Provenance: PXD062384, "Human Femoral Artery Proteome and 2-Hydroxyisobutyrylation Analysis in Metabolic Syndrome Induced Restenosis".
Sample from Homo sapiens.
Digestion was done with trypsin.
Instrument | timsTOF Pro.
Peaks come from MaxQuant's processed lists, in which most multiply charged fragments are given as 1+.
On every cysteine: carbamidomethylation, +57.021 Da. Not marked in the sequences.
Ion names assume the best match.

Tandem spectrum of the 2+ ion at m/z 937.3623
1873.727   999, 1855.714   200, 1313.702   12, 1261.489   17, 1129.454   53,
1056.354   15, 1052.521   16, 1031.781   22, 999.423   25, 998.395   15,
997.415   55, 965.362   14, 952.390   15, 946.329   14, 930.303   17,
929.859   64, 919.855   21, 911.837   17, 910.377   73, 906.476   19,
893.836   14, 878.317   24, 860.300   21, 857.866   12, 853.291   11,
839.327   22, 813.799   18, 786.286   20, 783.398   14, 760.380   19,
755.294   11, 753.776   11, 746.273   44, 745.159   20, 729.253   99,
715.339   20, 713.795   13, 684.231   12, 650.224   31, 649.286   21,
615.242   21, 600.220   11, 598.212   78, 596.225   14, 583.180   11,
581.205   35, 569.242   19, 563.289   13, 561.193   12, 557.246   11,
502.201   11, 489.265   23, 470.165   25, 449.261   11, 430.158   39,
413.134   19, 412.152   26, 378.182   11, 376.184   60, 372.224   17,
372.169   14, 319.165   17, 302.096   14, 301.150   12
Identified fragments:
ion	m/z
y_3-H2O	301.150
y_3	319.165
y_4	376.184
b_4-H2O	412.152
b_4-NH3	413.134
b_4	430.158
y_5	489.265
b_6-NH3	598.212
b_6	615.242
y_6	649.286
y_13-H2O++	713.795
b_7-NH3	729.253
b_7	746.273
b_8-NH3	860.300
y_8	910.377
b_9-H2O	946.329
y_9	997.415
precursor	1873.727
Match: QGEN(deam)GQMMSCTCLGN(deam)GK 0.98
Modifications: deamidation on N4 and deamidation on N15; Molecular formula: C70H116N22O30S4; Calculated monoisotopic mass: 1872.7111 Da; Cleavages seen: 9 of 16; Protein: Fibronectin (FN1, P02751); Position in protein: 2358-2374